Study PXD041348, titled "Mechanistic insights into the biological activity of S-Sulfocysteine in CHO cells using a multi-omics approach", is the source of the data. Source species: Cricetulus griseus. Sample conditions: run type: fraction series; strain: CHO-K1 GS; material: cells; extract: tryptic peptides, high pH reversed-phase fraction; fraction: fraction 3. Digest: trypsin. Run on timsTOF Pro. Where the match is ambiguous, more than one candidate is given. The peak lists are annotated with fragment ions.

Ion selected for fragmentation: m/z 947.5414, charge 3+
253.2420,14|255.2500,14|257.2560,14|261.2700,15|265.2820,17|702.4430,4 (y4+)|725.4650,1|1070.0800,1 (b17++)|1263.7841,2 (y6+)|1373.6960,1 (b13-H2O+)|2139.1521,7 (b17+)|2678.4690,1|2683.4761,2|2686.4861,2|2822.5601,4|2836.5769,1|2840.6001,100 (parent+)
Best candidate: [+304.2071]-QASGPSSAGATTAVSEK[+304.2071]PGPK[+304.2071] (0.60)
Observed mass: 2839.602 Da